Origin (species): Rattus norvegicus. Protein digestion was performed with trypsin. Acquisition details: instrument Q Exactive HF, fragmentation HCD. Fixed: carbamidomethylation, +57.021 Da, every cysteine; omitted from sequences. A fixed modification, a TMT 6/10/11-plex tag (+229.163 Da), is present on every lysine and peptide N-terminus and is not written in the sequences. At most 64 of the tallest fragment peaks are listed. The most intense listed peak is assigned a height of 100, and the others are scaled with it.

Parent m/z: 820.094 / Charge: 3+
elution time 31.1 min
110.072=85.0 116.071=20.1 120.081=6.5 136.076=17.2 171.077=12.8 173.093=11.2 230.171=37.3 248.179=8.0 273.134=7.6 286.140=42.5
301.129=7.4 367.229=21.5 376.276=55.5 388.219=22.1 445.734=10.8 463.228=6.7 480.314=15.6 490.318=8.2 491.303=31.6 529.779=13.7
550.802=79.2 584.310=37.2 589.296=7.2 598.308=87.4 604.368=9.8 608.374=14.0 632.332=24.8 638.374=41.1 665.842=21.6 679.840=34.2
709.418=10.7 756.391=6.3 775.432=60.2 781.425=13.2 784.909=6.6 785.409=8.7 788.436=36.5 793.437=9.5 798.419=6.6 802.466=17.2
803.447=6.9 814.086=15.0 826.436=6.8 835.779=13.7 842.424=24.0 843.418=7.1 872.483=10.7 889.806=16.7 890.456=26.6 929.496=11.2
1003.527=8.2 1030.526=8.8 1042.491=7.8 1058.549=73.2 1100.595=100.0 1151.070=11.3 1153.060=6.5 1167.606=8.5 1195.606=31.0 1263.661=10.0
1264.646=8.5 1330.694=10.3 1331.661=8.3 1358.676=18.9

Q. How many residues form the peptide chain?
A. 16 residues.

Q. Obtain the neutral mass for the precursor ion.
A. Taking the proton mass 1.00728 off the m/z and then multiplying by 3 gives 2457.260 Da.

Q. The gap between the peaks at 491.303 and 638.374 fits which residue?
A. The gap is 147.071, which matches phenylalanine (F), residue mass 147.068.

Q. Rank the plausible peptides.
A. HLQTYGEHYPLDHFDK
Estimated probability: 99%
Alternatives: none

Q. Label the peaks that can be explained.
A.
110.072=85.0 [imm H] 116.071=20.1 [?] 120.081=6.5 [imm F] 136.076=17.2 [imm Y] 171.077=12.8 [?] 173.093=11.2 [?] 230.171=37.3 [intact tag] 248.179=8.0 [?] 273.134=7.6 [internal-HY-CO] 286.140=42.5 [?]
301.129=7.4 [internal-HY] 367.229=21.5 [b1] 376.276=55.5 [y1] 388.219=22.1 [y4 2+] 445.734=10.8 [y5 2+] 463.228=6.7 [internal-PLDH] 480.314=15.6 [b2] 490.318=8.2 [?] 491.303=31.6 [y2] 529.779=13.7 [b7 2+]
550.802=79.2 [y7 2+] 584.310=37.2 [?] 589.296=7.2 [b8-H2O 2+] 598.308=87.4 [b8 2+] 604.368=9.8 [?] 608.374=14.0 [b3] 632.332=24.8 [y8 2+] 638.374=41.1 [y3] 665.842=21.6 [?] 679.840=34.2 [b9 2+]
709.418=10.7 [b4] 756.391=6.3 [?] 775.432=60.2 [y4] 781.425=13.2 [?] 784.909=6.6 [b11 2+] 785.409=8.7 [b11 2+ isotope] 788.436=36.5 [?] 793.437=9.5 [?] 798.419=6.6 [?] 802.466=17.2 [?]
803.447=6.9 [?] 814.086=15.0 [precursor-H2O 3+] 826.436=6.8 [?] 835.779=13.7 [?] 842.424=24.0 [b12 2+] 843.418=7.1 [?] 872.483=10.7 [b5] 889.806=16.7 [?] 890.456=26.6 [y5] 929.496=11.2 [b6]
1003.527=8.2 [?] 1030.526=8.8 [?] 1042.491=7.8 [?] 1058.549=73.2 [b7] 1100.595=100.0 [y7] 1151.070=11.3 [?] 1153.060=6.5 [?] 1167.606=8.5 [a8] 1195.606=31.0 [b8] 1263.661=10.0 [y8]
1264.646=8.5 [?] 1330.694=10.3 [?] 1331.661=8.3 [?] 1358.676=18.9 [b9]

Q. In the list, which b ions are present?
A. b1, b2, b3, b4, b5, b6, b7, b8, b9, b11 and b12.

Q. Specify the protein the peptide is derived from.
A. 2-oxoisovalerate dehydrogenase subunit alpha, mitochondrial (Bckdha, P11960), residues 426 to 441.

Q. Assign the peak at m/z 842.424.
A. That's b12 2+ at m/z 842.424, in other words the first 12 residues (HLQTYGEHYPLD), charge 2+.

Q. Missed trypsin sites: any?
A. It has none.